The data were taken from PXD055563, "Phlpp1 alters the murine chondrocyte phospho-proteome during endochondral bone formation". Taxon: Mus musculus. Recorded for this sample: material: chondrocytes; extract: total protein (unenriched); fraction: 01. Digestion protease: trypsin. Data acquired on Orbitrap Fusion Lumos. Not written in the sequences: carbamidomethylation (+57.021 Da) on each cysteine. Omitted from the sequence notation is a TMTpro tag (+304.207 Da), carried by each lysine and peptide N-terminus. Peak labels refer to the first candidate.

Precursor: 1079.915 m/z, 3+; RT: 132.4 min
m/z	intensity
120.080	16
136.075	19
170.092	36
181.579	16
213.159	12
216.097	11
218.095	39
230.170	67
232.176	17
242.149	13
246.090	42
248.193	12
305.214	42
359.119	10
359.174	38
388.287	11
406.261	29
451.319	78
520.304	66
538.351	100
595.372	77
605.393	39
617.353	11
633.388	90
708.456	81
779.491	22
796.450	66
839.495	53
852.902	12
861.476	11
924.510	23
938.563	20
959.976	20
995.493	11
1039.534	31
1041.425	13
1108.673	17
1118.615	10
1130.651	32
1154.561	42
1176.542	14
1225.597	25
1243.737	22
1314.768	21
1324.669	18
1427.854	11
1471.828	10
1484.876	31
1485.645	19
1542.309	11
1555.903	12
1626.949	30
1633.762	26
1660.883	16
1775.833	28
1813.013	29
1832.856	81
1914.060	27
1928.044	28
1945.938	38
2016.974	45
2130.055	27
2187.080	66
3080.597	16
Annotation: 538.351 y2; 633.388 b3; 1832.856 b15; 708.456 y4; 451.319 y1; 595.372 y3; 2187.080 b19; 796.450 b4; 520.304 b2; 839.495 y5; 2016.974 b17; 305.214 tag ion; 1154.561 b7; 605.393 a3; 1945.938 b16; 1039.534 b6; 1813.013 y16; 406.261 b1; 1775.833 b14; 2130.055 b18; 1914.060 y17; 1633.762 b12; 1225.597 b8; 924.510 b5; 938.563 y6; 136.075 Y immonium; 1324.669 b9; 1108.673 y8; 242.149 internal AGL; 213.159 internal LV; 359.119 internal QDD
First choice: TNLYQDDAVTGEAAGLALGLVMLGSK and a sodium ion in place of a proton (+21.982 Da), position not fixed by the fragments
Assignment confidence: probable